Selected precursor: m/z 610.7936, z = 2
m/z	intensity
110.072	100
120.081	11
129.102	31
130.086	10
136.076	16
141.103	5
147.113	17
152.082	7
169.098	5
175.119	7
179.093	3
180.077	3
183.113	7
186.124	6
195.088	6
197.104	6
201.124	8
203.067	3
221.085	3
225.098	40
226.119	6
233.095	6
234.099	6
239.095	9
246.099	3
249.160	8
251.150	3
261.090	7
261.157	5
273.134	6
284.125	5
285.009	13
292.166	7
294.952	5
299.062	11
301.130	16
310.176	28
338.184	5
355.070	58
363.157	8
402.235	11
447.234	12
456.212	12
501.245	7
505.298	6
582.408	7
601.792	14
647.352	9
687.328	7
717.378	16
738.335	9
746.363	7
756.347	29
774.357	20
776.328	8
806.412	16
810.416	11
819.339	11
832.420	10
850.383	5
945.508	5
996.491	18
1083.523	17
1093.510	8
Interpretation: HSWYSLHYK
Est. probability: 99%
Next best: none in contention
Molecular formula: C59H77N15O14
Calculated monoisotopic mass: 1219.5774 Da
Share of listed intensity explained: 58%
Residues whose order the peaks leave open: S5-L6
Fragment annotation: 110.072 (immonium H), 129.102 (y1-H2O+), 130.086 (y1-NH3+), 136.076 (immonium Y), 147.113 (y1+), 183.113 (int. SL-H2O), 197.104 (a2+), 201.124 (int. SL), 225.098 (b2+), 251.150 (int. LH), 273.134 (int. HY-CO), 292.166 (y2-H2O+), 301.130 (int. HY), 310.176 (y2+), 338.184 (int. SLH), 447.234 (y3+), 456.212 (b7++), 501.245 (int. YSLH), 601.792 (precursor-H2O++), 647.352 (y5+), 746.363 (a6+), 756.347 (b6-H2O+), 774.357 (b6+), 810.416 (y6+), 996.491 (y7+), 1083.523 (y8+)

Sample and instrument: The sample was obtained from Homo sapiens. Fragmentation: HCD.